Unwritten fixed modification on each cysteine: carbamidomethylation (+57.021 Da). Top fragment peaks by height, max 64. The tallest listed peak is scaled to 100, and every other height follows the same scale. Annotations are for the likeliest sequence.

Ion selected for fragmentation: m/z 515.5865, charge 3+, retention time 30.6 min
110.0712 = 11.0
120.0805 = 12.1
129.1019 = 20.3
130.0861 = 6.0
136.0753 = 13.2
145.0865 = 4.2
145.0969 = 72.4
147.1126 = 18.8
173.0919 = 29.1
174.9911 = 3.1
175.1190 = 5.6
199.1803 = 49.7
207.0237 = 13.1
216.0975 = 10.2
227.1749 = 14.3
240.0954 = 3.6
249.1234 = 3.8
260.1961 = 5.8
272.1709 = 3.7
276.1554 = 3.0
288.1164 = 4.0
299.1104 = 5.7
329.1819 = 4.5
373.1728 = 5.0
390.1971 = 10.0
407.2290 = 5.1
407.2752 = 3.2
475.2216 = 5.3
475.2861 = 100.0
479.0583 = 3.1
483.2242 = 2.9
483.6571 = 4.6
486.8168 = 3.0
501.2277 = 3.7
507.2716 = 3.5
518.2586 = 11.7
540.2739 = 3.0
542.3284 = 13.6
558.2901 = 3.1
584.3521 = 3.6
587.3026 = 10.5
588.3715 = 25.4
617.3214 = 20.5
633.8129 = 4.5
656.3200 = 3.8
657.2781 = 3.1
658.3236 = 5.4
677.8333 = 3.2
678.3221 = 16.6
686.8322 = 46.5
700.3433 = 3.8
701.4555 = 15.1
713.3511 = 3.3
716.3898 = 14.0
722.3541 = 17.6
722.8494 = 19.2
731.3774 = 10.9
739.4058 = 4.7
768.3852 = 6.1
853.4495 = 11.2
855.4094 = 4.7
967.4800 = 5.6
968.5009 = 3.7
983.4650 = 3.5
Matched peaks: 147.1126 (y1 +K); 276.1554 (y2 +E); 390.1971 (y3 +N); 518.2586 (y4 +Q); 617.3214 (y5 +V); 716.3898 (y6 +V); 853.4495 (y7 +H); 967.4800 (y8 +N); 658.3236 (y11++ +SNF); 686.8322 (y12++ +G); 722.3541 (y13++ +A); 173.0919 (b2 +TA); 129.1019 (y1-H2O); 130.0861 (y1-NH3); 373.1728 (y3-NH3); 501.2277 (y4-NH3); 677.8333 (y12-H2O++); 678.3221 (y12-NH3++); 713.3511 (y13-H2O++); 145.0969 (a2); 216.0975 (internal-AGS); 110.0712 (imm(H)); 120.0805 (imm(F)); 722.8494 (y13++ isotope)
Proposed sequence: TAGSNFNHVVQNEK
Match confidence: 99%
Modifications: none
Molecular formula: C65H101N21O23
Theoretical neutral mass: 1543.7379 Da
Matched intensity: 49%
From protein: Protein-S-isoprenylcysteine O-methyltransferase (ICMT, O60725)
Neutral mass: 1543.738 Da

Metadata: The sample was obtained from Homo sapiens. Precursors were fragmented using HCD.